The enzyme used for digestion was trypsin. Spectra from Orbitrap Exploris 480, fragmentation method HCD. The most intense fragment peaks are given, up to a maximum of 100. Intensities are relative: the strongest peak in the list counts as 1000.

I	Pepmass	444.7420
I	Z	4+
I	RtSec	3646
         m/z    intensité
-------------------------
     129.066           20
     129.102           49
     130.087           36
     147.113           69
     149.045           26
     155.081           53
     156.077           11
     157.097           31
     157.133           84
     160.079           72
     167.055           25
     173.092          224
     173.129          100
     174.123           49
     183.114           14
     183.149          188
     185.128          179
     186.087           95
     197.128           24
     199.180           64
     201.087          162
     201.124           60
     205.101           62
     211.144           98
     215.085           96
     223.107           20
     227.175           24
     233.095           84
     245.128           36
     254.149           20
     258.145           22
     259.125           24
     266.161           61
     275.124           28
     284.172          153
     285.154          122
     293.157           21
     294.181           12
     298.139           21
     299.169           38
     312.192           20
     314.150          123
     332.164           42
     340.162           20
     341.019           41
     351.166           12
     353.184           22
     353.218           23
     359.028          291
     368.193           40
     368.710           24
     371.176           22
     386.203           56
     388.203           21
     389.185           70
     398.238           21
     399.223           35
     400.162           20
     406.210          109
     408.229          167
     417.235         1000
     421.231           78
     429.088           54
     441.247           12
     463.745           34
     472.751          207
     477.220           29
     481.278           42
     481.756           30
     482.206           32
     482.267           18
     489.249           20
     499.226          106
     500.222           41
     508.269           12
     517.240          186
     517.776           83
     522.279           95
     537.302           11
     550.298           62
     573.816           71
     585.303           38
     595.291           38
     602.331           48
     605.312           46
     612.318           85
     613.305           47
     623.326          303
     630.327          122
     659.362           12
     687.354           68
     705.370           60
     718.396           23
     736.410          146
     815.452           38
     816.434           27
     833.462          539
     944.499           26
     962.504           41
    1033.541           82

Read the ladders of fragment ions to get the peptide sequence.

Precursor m/z 444.7420 at 4+ works out to 1774.939 Da neutral mass.

y-ion series, C-terminus onward, starting at 19.018 (water plus a proton):
y1 147.113: +128.095 = K
y2 284.172: +137.059 = H
y3 421.231: +137.059 = H
y4 522.279: +101.048 = T
y5 623.326: +101.047 = T
y6 736.410: +113.084 = L/I
y7 833.462: +97.052 = P
y8 962.504: +129.042 = E
y9 1033.541: +71.037 = A
Between the last y ion and the whole peptide (MH+): 742.41 = a gap, not read here

The b-ion series, read from the N-terminus, with a start of 1.007 (one proton):
b2 233.095: +232.088 = a gap that fits M + T (order open)
b3 332.164: +99.069 = V
b4 389.185: +57.021 = G
b5 517.240: +128.055 = Q
b6 630.327: +113.087 = L/I

Given the precursor mass, the b ion at 630.327 and the y ion at 1033.541 break bonds that are 113.09 apart: L/I

Reading, N- to C-terminus: (232.088 Da)VGQLLAEPLTTHHK (unresolved stretches are given as masses). Read L as L or I.

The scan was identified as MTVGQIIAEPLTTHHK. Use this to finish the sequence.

232.088: MT, 232.088 by calculation
The whole peptide comes to 1774.940 Da, against 1774.939 measured.

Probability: 0.99
Identified fragments: y7++ at 417.235; y7+ at 833.462; y5+ at 623.326; internal-AE-CO at 173.092; y8-H2O++ at 472.751; internal-PL-CO at 183.149; b5+ at 517.240; internal-IA at 185.128; y7-H2O++ at 408.229; internal-AE at 201.087; y2+ at 284.172; y6+ at 736.410; b3-H2O+ at 314.150; internal-VGQ at 285.154; b6+ at 630.327; internal-TV-CO at 173.129; internal-PL at 211.144; b2-H2O+ at 215.085; y4+ at 522.279; internal-GQ at 186.087; b6-H2O+ at 612.318; b2+ at 233.095; internal-IA-CO at 157.133; y9+ at 1033.541; y3+ at 421.231; y10++ at 573.816; b4+ at 389.185; y1+ at 147.113; internal-PLTTHH at 687.354; internal-II-CO at 199.180; a2+ at 205.101; internal-PLTTH at 550.298; y2-H2O+ at 266.161; internal-TV at 201.124; internal-TVGQ at 386.203; y1-H2O+ at 129.102; a6+ at 602.331; b6-NH3+ at 613.305; y5-H2O+ at 605.312; b3+ at 332.164; b5-NH3+ at 500.222; y8+ at 962.504; y7-H2O+ at 815.452; internal-GQI at 299.169; y1-NH3+ at 130.087; internal-VG at 157.097; y8++ at 481.756; internal-TTHH at 477.220; internal-HH at 275.124; y7-NH3+ at 816.434; y8-H2O+ at 944.499; y6++ at 368.710; internal-II at 227.175; y6-H2O+ at 718.396; b4-H2O+ at 371.176; internal-TVG at 258.145; internal-AEP at 298.139; internal-VGQI at 398.238; internal-TTH at 340.162; a5+ at 489.249; internal-PLT at 312.192; y13+++ at 482.267; internal-TV-H2O at 183.114; y9-H2O++ at 508.269; internal-PLT-H2O at 294.181